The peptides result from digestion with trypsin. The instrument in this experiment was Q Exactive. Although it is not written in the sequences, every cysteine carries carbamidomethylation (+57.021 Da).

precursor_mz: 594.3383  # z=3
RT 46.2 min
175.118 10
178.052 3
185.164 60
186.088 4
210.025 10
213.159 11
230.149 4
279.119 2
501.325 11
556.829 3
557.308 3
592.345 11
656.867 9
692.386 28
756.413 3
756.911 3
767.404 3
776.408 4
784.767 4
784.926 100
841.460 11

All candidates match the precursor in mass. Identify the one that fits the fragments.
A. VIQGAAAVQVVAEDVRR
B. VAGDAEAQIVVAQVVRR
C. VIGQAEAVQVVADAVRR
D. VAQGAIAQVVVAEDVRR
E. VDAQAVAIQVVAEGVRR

C, sequence VIGQAEAVQVVADAVRR. Looking at matched b and y ions, we get 6 for A, 2 for B, 10 for C, 2 for D and 2 for E.

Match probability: 0.99
Interpreted peaks: 175.118: y1, 185.164: a2, 186.088: internal-GQ, 213.159: b2, 501.325: y4, 556.829: y10^2, 592.345: y11^2, 656.867: y12^2, 692.386: y13^2, 756.413: y14^2, 756.911: y14^2 13C, 776.408: y15-NH3^2, 784.926: y15^2, 841.460: y16^2